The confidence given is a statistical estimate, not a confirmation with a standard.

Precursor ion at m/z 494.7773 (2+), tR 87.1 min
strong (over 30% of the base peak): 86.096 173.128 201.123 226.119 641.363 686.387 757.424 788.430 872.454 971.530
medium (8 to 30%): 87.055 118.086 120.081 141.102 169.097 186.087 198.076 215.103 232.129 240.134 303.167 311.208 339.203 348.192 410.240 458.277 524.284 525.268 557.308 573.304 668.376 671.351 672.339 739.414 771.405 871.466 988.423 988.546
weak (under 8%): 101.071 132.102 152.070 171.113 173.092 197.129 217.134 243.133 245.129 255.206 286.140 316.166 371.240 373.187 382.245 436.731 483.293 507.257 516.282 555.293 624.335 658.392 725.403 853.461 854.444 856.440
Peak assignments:
118.086,y(1)+
232.129,y(2)+
303.167,y(3)+
641.363,y(7)+
788.430,y(8)+
201.123,b(2)+
348.192,b(3)+
516.282,b(5)+
573.304,b(6)+
686.387,b(7)+
757.424,b(8)+
871.466,b(9)+
215.103,y(2)-NH3+
286.140,y(3)-NH3+
624.335,y(7)-NH3+
771.405,y(8)-NH3+
555.293,b(6)-H2O+
668.376,b(7)-H2O+
739.414,b(8)-H2O+
853.461,b(9)-H2O+
854.444,b(9)-NH3+
173.128,a(2)+
658.392,a(7)+
988.546,precursor+
141.102,internal PA-CO
169.097,internal PA
171.113,internal GL
186.087,internal AN
217.134,internal FP-CO
226.119,internal PAG
245.129,internal FP
316.166,internal FPA
339.203,internal PAGL
373.187,internal FPAG
410.240,internal PAGLA
524.284,internal PAGLAN
86.096,L/I immonium
87.055,N immonium
120.081,F immonium
First choice: TVFPAGLANV
Confidence in the match: very strong
Modified residues: none; Chemical formula: C46H73N11O13; Calculated monoisotopic mass: 987.5389 Da; Precursor mass error: +1.1 ppm; Share of listed intensity explained: 76%; Bond coverage: 7 of 9; Taxon: Homo sapiens; Precursor neutral mass: 987.540 Da; Order not shown by the fragments: T1-V2, P4-A5

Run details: Taxonomy: Homo sapiens. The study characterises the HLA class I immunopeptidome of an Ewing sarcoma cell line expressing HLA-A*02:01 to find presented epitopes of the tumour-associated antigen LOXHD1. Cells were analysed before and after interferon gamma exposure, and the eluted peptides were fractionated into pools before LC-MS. The sample: run type: fraction series; strain: SK-N-MC expressing HLA-A*02:01; material: cells; health: Ewing sarcoma; treatment: untreated; extract: HLA class I peptides (bb7.2 immunoprecipitation); fraction: 5. Take into account that no protease digestion was applied to these peptides. The measurements were made on Orbitrap Fusion.